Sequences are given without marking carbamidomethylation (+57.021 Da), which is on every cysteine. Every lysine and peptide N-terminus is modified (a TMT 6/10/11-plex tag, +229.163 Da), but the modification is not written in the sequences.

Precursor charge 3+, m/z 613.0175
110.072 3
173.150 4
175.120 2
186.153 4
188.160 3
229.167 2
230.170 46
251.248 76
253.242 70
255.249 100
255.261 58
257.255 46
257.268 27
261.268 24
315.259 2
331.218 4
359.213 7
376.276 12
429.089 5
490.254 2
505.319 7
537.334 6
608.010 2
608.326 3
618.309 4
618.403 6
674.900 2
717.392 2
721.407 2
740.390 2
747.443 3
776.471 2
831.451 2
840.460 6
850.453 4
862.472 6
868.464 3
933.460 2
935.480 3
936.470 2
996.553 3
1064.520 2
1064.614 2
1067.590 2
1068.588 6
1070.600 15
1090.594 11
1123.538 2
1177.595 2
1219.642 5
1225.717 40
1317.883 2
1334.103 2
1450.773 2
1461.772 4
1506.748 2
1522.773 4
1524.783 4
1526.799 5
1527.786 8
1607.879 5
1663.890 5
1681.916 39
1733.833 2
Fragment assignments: [(376.28, "y1 +K"), (505.32, "y2 +E"), (618.40, "y3 +L"), (747.44, "y4 +E"), (862.47, "y5 +D"), (359.21, "b1 +E"), (490.25, "b2 +M"), (618.31, "b3 +Q"), (1090.59, "b5 +KD"), (1219.64, "b6 +E"), (1461.77, "b8 +LE"), (331.22, "a1"), (230.17, "cleaved tag")]
Best match: EMQKDELEK
Conf.: high, 90%
PTMs: only the fixed ones
Calculated mass: 1836.0271 Da
Backbone bonds with an ion: 8 of 8
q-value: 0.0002
Observed mass: 1836.031 Da
Order taken from the database: none

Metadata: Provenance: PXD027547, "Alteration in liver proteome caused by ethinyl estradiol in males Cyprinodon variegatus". The sample was prepared from Cyprinodon variegatus. Conditions of this sample: run type: fraction series; material: liver; sex: male; TMT mix: 5 ethinyl estradiol 100 ng/L pools and 5 solvent control (DMSO) pools; time: 7 days exposure. The proteins had been digested by trypsin. Measured on LTQ Orbitrap Elite.